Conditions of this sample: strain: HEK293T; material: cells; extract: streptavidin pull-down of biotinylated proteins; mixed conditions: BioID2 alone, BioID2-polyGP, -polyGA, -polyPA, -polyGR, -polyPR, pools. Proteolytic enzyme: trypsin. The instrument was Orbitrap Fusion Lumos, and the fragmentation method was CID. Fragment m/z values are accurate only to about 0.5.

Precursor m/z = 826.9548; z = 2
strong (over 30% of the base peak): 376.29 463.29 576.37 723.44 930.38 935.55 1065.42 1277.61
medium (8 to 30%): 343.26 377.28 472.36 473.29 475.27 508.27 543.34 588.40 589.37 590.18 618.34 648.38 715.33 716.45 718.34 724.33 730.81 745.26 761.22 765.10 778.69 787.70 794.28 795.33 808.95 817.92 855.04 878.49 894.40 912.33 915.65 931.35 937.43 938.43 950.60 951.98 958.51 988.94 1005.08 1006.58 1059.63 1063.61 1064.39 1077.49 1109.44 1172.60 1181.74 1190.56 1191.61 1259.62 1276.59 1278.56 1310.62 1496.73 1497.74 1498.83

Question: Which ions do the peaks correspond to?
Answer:
* 376.29 = y(1) +K(+229.16)
* 463.29 = y(2) +S
* 576.37 = y(3) +L
* 723.44 = y(4) +F
* 935.55 = y(6) +LV
* 1006.58 = y(7) +A
* 1063.61 = y(8) +G
* 590.18 = b(6)
* 718.34 = b(8) +GA
* 930.38 = b(10) +LV
* 1077.49 = b(11) +F
* 1190.56 = b(12) +L
* 1277.61 = b(13) +S
* 912.33 = b(10)-H2O
* 1172.60 = b(12)-H2O
* 1259.62 = b(13)-H2O
* 817.92 = precursor-H2O^2
* 377.28 = y(1) M+1
* 724.33 = y(4) M+1
* 931.35 = b(10) M+1
* 1191.61 = b(12) M+1
* 1278.56 = b(13) M+1

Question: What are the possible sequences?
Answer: ADTSSQGALVFLSK(+229.16) (0.99)